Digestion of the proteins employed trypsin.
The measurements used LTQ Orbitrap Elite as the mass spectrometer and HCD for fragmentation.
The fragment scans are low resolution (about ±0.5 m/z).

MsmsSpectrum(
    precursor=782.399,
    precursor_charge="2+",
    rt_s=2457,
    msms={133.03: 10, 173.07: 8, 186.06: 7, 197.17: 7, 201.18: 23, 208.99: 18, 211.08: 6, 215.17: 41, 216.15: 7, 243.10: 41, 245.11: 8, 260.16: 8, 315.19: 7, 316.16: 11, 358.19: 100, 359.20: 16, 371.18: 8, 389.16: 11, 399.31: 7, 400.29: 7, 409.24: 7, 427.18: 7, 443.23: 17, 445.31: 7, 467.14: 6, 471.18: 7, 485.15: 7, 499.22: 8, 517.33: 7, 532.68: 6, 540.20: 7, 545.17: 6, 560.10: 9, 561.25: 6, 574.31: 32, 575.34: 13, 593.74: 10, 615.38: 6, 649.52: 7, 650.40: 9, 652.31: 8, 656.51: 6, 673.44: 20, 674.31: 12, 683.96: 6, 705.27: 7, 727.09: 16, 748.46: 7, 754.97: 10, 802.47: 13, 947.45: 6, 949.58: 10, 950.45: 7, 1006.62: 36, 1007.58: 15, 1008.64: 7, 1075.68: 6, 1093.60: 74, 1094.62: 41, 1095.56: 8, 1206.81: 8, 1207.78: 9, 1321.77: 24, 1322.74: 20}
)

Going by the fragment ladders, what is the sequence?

Precursor m/z 782.399, charge 2+, neutral mass 1562.783 Da.

From the C-terminus, the y series, with water plus one proton (19.018) as its origin:
y2 260.16: +241.14 = maybe K/Q + L/I; order not shown
y3 389.16: +129.00 = E
y4 517.33: +128.17 = K/Q
y5 574.31: +56.98 = G
y6 673.44: +99.13 = V
y7 802.47: +129.03 = E
y8 949.58: +147.11 = F
y9 1006.62: +57.04 = G
y10 1093.60: +86.98 = S
y11 1206.81: +113.21 = L/I
y12 1321.77: +114.96 = D
Step from the final y ion to the whole peptide (MH+): 242.02 = maybe E + L/I, or K/Q + N; order not shown

Reading the b ions from the N-terminus, with a proton (1.007) as the start:
b2 243.10: +242.09 = maybe E + L/I, or K/Q + N; order not shown
b3 358.19: +115.09 = D
b4 471.18: +112.99 = L/I
b6 615.38: +144.20 = maybe G + S; order not shown

Putting the steps together: {242.09}DLSGFEVG(K/Q)E{241.14}. This is not a full sequence. L = Leu or Ile.

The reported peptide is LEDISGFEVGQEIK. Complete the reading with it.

242.09 = LE (calculated 242.127)
241.14 = IK (calculated 241.179)
Its calculated mass is 1562.783 Da, and the precursor gives 1562.783.

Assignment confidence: near certain, 99%
Annotated peaks: 358.19 (b3+), 1093.60 (y10+), 1094.62 (y10+ 13C), 243.10 (b2+), 215.17 (a2+), 1006.62 (y9+), 574.31 (y5+), 1321.77 (y12+), 673.44 (y6+), 1322.74 (y12+ 13C), 443.23 (a4+), 359.20 (b3+ 13C), 1007.58 (y9+ 13C), 575.34 (y5+ 13C), 802.47 (y7+), 674.31 (y6+ 13C), 389.16 (y3+), 949.58 (y8+), 371.18 (y3-H2O+), 260.16 (y2+), 1206.81 (y11+), 517.33 (y4+), 950.45 (y8+ 13C), 471.18 (b4+), 540.20 (b5-H2O+), 656.51 (y6-NH3+), 1075.68 (y10-H2O+), 615.38 (b6+)